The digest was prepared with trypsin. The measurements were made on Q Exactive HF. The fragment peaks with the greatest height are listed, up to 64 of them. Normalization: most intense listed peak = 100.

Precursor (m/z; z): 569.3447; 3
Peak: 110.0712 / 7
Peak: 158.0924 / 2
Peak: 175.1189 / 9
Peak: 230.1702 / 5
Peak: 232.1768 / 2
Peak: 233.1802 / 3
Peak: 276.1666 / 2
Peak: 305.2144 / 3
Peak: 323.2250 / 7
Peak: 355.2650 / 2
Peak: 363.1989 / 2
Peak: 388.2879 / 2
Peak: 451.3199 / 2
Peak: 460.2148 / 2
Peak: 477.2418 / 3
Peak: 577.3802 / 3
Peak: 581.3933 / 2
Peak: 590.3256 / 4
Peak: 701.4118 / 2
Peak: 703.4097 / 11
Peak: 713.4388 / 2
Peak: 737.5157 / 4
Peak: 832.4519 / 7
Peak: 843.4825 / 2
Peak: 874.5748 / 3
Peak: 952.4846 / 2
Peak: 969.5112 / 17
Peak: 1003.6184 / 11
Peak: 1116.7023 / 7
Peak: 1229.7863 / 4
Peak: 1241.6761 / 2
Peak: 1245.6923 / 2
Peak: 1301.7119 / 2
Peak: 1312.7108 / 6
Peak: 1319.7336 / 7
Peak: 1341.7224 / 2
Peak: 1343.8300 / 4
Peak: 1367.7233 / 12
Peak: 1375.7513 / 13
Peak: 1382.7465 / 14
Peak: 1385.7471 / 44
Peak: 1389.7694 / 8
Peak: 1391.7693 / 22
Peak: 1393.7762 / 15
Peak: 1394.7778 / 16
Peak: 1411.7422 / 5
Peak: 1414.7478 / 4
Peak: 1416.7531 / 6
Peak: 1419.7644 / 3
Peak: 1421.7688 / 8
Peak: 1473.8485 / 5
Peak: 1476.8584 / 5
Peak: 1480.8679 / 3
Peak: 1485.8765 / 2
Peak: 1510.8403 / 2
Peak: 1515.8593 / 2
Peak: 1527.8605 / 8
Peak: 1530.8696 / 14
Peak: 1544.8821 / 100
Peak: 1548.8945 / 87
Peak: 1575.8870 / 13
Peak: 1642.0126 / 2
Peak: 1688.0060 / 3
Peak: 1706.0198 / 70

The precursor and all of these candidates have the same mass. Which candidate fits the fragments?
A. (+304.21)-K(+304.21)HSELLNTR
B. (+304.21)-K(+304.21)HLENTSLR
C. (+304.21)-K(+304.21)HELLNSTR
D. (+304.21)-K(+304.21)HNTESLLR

C
Matched b and y ion counts: 6 for A, 7 for B, 14 for C and 5 for D.

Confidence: 0.99
Annotation: H immonium 110.0712, y1-NH3 158.0924, y1 175.1189, y2 276.1666, cleaved tag 305.2144, y3 363.1989, y4-NH3 460.2148, y4 477.2418, y5 590.3256, y6 703.4097, b1 737.5157, y7 832.4519, b2 874.5748, y8-NH3 952.4846, y8 969.5112, b3 1003.6184, b4 1116.7023, b5 1229.7863, b6 1343.8300, precursor 1706.0198